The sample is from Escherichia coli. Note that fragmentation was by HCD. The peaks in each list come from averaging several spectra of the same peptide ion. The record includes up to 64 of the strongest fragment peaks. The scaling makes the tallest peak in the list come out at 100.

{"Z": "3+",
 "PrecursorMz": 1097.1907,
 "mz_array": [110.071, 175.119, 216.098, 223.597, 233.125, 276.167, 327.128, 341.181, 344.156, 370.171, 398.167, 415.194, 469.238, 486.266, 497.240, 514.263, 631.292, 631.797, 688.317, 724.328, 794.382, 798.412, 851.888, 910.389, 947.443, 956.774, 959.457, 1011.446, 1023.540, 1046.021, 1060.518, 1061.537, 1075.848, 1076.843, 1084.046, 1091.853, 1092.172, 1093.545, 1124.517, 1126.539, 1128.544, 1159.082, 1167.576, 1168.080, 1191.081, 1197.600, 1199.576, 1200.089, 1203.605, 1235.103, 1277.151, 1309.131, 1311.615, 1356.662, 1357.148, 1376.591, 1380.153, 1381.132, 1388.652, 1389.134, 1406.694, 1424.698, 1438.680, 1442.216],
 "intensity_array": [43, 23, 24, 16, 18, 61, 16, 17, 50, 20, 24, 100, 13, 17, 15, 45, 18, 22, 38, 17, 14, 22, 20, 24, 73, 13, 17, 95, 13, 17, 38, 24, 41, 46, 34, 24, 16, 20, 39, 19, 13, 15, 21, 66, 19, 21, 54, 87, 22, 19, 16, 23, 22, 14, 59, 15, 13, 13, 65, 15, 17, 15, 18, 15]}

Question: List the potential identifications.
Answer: {"SGAQAVC[Carbamidomethyl]FAPDKQQVDVINHLTGEAM[Oxidation]TETR": "99%"}

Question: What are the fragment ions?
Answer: 110.071 [H immonium]; 175.119 [y1]; 216.098 [b3]; 276.167 [y2]; 327.128 [b4-NH3]; 341.181 [int PDK]; 344.156 [b4]; 398.167 [b5-NH3]; 415.194 [b5]; 469.238 [int PDKQ]; 486.266 [a6]; 497.240 [b6-NH3]; 514.263 [b6]; 631.292 [y11^2]; 631.797 [y11^2 isotope]; 688.317 [y12^2]; 724.328 [y6]; 794.382 [b15^2]; 851.888 [b16^2]; 910.389 [y8]; 947.443 [y9-CH4SO]; 1011.446 [y9]; 1060.518 [y10-CH4SO]; 1061.537 [y19-CH4SO^2]; 1075.848 [parent-CH4SO^3]; 1093.545 [y19^2]; 1124.517 [y10]; 1167.576 [y21-CH4SO^2]; 1191.081 [y21-NH3^2]; 1197.600 [y11-CH4SO]; 1199.576 [y21^2]; 1200.089 [y21^2 isotope]; 1235.103 [y22^2]; 1311.615 [y12-CH4SO]; 1356.662 [y24-CH4SO^2]; 1380.153 [y24-NH3^2]; 1388.652 [y24^2]; 1389.134 [y24^2 isotope]; 1424.698 [y13-CH4SO]